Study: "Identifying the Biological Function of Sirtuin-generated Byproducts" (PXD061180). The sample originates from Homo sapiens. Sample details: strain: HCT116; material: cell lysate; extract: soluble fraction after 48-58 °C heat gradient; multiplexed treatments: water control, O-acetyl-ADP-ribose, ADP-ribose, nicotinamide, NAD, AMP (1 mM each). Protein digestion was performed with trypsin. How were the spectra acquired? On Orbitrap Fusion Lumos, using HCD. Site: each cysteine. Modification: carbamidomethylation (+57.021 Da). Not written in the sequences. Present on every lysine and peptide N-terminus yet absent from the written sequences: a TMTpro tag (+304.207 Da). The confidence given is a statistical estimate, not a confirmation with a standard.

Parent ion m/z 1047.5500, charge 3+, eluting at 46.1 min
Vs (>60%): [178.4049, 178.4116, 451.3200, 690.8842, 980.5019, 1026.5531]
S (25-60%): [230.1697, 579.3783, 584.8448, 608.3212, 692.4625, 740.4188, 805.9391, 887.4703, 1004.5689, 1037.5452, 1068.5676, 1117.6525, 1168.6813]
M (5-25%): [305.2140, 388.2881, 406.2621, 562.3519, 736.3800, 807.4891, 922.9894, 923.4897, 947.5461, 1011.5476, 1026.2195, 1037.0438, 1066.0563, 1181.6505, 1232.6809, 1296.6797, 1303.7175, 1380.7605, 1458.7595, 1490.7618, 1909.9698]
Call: TSDQKPDVMYADIGGM[Oxidation]DIQK (0.99)
Mods: oxidation on M16
Theoretical neutral mass: 3139.6351 Da
Explained intensity: 78%
Cleavages seen: 16 of 19
Protein: 26S proteasome regulatory subunit 6B (PSMC4, P43686)
Location: 155-174
Taxon: Homo sapiens
Neutral mass: 3139.628 Da
Order taken from the database: S2-D3, P6-D7, G15-M16
Identified fragments:
m/z 305.2140: intact tag
m/z 406.2621: b1
m/z 451.3200: y1
m/z 562.3519: y2-NH3
m/z 579.3783: y2
m/z 584.8448: b5^2+
m/z 608.3212: b3
m/z 690.8842: b7^2+
m/z 692.4625: y3
m/z 736.3800: b4
m/z 740.4188: b8^2+
m/z 805.9391: b9^2+
m/z 807.4891: y4
m/z 887.4703: b10^2+
m/z 922.9894: b11^2+
m/z 923.4897: b11^2+ iso1
m/z 947.5461: y6-CH4SO
m/z 980.5019: b12^2+
m/z 1004.5689: y7-CH4SO
m/z 1011.5476: y6
m/z 1026.2195: precursor-CH4SO^3+
m/z 1026.5531: precursor-CH4SO^3+ iso1
m/z 1037.0438: b13^2+
m/z 1037.5452: b13^2+ iso1
m/z 1068.5676: y7
m/z 1117.6525: y8-CH4SO
m/z 1168.6813: b5
m/z 1181.6505: y8
m/z 1232.6809: y9-CH4SO
m/z 1296.6797: y9
m/z 1303.7175: y10-CH4SO
m/z 1380.7605: b7